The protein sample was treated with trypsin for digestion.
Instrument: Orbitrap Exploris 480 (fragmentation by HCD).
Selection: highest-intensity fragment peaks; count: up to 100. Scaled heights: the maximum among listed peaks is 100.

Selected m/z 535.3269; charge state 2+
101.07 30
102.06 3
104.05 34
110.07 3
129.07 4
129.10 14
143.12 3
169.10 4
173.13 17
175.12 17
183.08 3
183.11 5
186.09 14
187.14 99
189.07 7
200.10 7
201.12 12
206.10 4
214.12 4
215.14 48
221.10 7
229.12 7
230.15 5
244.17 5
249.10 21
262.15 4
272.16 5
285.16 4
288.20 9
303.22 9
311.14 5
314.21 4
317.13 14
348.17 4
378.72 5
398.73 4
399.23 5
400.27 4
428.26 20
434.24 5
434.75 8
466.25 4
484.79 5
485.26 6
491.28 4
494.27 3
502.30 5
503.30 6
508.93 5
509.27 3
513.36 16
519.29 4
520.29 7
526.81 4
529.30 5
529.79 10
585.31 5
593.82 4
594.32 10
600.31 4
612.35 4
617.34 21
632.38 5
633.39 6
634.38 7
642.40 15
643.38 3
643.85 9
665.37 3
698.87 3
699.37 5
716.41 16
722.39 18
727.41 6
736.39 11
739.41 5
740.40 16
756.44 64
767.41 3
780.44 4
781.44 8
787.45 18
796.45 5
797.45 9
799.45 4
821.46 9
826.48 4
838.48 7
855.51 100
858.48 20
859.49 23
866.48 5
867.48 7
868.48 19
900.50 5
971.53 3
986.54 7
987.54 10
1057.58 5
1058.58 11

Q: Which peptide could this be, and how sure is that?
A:
- TIVNEIRPK | 99%

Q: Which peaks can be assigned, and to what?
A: y2 244.17; y3 400.27; y4 513.36; y5 642.40; y6 756.44; y6²⁺ 378.72; y7 855.51; y7²⁺ 428.26; y8²⁺ 484.79; b2 215.14; b3 314.21; b7 826.48; y1-H2O 129.10; y6-NH3 739.41; y7-NH3 838.48; a2 187.14; parent-NH3²⁺ 526.81; imm. E 102.06
Looks chimeric with: MGQVEAQAAVNAEKR (3+), giving y1 175.12; b2 189.07; y2 303.22; b3 317.13; y4 503.30; y5 617.34; y6 716.41; y7 787.45; y8 858.48; y9 986.54; y10 1057.58